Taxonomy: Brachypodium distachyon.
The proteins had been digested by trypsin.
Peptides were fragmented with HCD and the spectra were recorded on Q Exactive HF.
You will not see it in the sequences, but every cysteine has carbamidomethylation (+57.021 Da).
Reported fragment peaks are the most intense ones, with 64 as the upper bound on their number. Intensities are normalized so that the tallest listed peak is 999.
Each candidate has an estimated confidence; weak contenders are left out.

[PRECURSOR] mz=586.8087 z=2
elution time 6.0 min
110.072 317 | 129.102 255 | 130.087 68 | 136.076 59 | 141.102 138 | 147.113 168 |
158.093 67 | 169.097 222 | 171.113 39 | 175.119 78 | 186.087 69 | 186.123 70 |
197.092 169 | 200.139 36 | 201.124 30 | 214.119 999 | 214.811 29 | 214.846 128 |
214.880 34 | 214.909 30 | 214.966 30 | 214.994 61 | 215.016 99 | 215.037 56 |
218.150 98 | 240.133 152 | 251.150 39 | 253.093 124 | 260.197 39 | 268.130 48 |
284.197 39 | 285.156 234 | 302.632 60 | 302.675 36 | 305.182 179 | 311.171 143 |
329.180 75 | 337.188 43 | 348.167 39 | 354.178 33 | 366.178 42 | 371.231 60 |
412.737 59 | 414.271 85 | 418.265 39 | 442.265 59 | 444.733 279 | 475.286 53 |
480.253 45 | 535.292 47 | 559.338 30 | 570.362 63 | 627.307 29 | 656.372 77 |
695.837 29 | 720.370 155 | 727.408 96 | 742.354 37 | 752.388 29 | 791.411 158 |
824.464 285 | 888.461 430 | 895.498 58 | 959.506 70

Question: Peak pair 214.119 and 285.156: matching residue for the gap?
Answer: A residue mass of 71.037, that of alanine (A), matches the observed gap of 71.037.

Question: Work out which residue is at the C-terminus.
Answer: Lysine [K].

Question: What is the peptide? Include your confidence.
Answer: VNAPAGQM[Oxidation]QLK (prob. 0.99)

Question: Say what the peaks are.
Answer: 129.10 -> y(1)-H2O | 130.09 -> y(1)-NH3 | 141.10 -> internal AP-CO | 147.11 -> y(1) | 158.09 -> internal NA-CO | 169.10 -> internal AP | 186.09 -> internal NA | 186.12 -> a(2) | 197.09 -> b(2)-NH3 | 214.12 -> b(2) | 240.13 -> internal APA | 260.20 -> y(2) | 268.13 -> b(3)-NH3 | 285.16 -> b(3) | 354.18 -> internal NAPA | 371.23 -> y(3)-NH3 | 412.74 -> y(8)-CH4SO++ | 444.73 -> y(8)++ | 480.25 -> y(9)++ | 535.29 -> y(4) | 656.37 -> y(6)-CH4SO | 720.37 -> y(6) | 727.41 -> y(7)-CH4SO | 791.41 -> y(7) | 824.46 -> y(8)-CH4SO | 888.46 -> y(8) | 895.50 -> y(9)-CH4SO | 959.51 -> y(9)

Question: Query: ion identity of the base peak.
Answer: Ion: b(2). m/z: 214.119. Corresponds to the first 2 residues (VN), charge 1+.

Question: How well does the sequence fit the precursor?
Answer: The calculated m/z is 586.8082, so the error is +0.8 ppm.

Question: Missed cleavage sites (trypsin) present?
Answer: No missed cleavages.